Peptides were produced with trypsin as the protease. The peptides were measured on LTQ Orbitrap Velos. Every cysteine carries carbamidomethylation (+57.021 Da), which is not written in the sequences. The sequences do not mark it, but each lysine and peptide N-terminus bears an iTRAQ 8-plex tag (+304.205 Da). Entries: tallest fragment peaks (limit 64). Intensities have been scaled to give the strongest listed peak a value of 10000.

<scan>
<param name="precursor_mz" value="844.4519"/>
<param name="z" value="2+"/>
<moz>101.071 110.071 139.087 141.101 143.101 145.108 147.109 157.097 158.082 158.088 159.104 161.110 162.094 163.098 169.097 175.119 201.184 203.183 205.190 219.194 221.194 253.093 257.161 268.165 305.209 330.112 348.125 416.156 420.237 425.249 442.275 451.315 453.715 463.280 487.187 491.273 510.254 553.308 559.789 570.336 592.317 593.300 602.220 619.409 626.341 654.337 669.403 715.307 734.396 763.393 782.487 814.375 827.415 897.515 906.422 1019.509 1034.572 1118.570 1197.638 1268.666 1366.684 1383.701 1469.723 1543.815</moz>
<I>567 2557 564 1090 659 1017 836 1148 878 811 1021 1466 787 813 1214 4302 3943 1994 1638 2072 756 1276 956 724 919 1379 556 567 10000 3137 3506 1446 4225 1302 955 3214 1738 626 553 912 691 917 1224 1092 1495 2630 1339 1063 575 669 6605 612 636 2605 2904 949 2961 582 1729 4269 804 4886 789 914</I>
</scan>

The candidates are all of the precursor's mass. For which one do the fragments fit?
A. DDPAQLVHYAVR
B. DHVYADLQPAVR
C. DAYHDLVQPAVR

C

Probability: 99%
Peak annotations: Imm-Q (101.07), Imm-H (110.07), internal-PA-CO (141.10), internal-PA (169.10), y1 (175.12), internal-HD (253.09), y2-NH3 (257.16), internal-PAV (268.17), intact tag (305.21), internal-YHD (416.16), b1 (420.24), y4-NH3 (425.25), y4 (442.28), a2 (463.28), b2 (491.27), b6++ (510.25), y5-NH3 (553.31), b7++ (559.79), y5 (570.34), a3 (626.34), b3 (654.34), y6 (669.40), y7 (782.49), y8 (897.52), b5 (906.42), b6 (1019.51), y9 (1034.57), b7 (1118.57), y10 (1197.64), y11 (1268.67)